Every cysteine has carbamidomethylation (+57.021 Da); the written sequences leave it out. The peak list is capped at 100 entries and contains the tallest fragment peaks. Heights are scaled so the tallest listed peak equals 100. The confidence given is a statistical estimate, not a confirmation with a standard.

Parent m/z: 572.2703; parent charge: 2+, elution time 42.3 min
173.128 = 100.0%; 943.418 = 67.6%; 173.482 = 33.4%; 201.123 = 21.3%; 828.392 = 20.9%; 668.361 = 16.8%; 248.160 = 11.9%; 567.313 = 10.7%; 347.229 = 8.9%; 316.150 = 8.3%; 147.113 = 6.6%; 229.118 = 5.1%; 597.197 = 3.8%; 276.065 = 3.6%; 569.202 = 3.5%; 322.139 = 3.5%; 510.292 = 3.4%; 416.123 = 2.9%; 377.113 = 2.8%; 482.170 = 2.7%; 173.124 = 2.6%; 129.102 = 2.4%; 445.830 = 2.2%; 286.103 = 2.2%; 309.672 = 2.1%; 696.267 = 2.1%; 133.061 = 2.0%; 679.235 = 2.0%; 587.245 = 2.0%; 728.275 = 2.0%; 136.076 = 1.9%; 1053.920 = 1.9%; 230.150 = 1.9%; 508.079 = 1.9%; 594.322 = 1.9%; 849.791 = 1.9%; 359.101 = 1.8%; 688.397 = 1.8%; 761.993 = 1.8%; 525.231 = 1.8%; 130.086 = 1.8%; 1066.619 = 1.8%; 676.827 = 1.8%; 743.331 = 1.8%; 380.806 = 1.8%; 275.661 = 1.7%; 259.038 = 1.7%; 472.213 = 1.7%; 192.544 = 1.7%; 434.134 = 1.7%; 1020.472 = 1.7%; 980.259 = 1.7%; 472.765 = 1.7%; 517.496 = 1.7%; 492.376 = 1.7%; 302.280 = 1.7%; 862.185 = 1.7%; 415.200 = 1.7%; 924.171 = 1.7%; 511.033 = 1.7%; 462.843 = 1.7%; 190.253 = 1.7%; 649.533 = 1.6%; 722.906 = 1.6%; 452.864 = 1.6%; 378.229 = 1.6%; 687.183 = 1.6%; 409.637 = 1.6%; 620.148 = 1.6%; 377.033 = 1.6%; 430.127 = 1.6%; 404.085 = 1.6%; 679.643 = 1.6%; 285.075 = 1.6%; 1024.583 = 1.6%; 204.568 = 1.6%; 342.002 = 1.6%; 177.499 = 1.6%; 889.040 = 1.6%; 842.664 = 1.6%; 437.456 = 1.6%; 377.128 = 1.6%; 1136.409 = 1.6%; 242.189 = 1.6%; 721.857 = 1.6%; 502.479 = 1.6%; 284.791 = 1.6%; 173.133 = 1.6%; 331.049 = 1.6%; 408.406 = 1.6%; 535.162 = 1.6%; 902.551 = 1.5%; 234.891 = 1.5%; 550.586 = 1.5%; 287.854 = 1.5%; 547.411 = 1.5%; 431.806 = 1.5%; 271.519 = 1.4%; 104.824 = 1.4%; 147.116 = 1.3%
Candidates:
1. SLDCTGYVTK (firm, 99%)
Modified residues: only the fixed ones | Chemical formula: C48H78N12O18S | Theoretical neutral mass: 1142.5278 Da | Share of listed intensity explained: 65% | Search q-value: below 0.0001 | Source protein: 3-oxoacyl-[acyl-carrier-protein] synthase (CHLRE_07g335300v5, A8JCK1) | Organism: Chlamydomonas reinhardtii | Stretches of unproven order: S1-L2
Annotated peaks:
m/z 129.102: y1-H2O
m/z 130.086: y1-NH3
m/z 136.076: Y immonium
m/z 147.113: y1
m/z 173.128: a2
m/z 201.123: b2
m/z 229.118: internal LD
m/z 230.150: y2-H2O
m/z 248.160: y2
m/z 276.065: internal DC
m/z 316.150: b3
m/z 322.139: internal TGY
m/z 347.229: y3
m/z 359.101: internal DCT-H2O
m/z 377.113: internal DCT
m/z 434.134: internal DCTG
m/z 472.213: y8^2
m/z 482.170: internal CTGY
m/z 510.292: y4
m/z 567.313: y5
m/z 668.361: y6
m/z 828.392: y7
m/z 943.418: y8

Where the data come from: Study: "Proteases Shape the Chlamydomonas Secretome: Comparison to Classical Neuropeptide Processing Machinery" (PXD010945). The origin of the sample is Chlamydomonas reinhardtii. Recorded for this sample: material: soluble secretome of mating gametes; extract: SDS-PAGE gel slice, tryptic digest. Digestion protease: trypsin. These are HCD spectra acquired on Orbitrap Fusion.